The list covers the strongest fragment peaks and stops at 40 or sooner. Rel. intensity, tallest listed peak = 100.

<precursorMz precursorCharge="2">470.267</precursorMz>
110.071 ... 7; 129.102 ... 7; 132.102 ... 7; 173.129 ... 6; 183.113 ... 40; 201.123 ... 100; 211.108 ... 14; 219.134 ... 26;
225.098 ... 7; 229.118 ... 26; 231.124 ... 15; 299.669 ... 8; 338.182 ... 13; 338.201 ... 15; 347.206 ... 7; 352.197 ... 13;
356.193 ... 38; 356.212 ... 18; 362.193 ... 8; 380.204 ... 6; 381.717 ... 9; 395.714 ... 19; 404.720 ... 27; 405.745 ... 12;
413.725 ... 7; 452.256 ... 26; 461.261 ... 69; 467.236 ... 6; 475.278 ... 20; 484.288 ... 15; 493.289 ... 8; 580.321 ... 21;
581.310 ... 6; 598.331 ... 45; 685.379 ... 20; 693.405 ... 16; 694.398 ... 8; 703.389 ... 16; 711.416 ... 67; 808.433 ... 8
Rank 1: EVLNKHSL (confidence 0.99)
From protein: Heterogeneous nuclear ribonucleoprotein M (HNRNPM, P52272) | Residues the ladder does not order: none
Labelled peaks: 110.071 [H immonium] | 132.102 [y1] | 201.123 [a2] | 211.108 [b2-H2O] | 219.134 [y2] | 225.098 [int(HS)] | 229.118 [b2] | 299.669 [y5^2] | 338.182 [y3-H2O] | 347.206 [y6-H2O^2] | 352.197 [b6-H2O^2] | 356.193 [y3] | 356.212 [y6^2] | 380.204 [int(NKH)] | 395.714 [b7-H2O^2] | 404.720 [b7^2] | 405.745 [y7^2] | 461.261 [prec-H2O^2] | 467.236 [int(NKHS)] | 484.288 [y4] | 493.289 [int(LNKH)] | 580.321 [y5-H2O] | 581.310 [y5-NH3] | 598.331 [y5] | 693.405 [y6-H2O] | 703.389 [b6-H2O] | 711.416 [y6] | 808.433 [b7]

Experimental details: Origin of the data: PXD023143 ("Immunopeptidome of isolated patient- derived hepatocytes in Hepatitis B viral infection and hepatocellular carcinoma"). The origin of the sample is Homo sapiens. Sample conditions: extract: HLA-I bound peptides (immunoprecipitation). No protease step here; the peptides were measured undigested. Mass spectrometer: Orbitrap Fusion Lumos. Fragmentation method: HCD.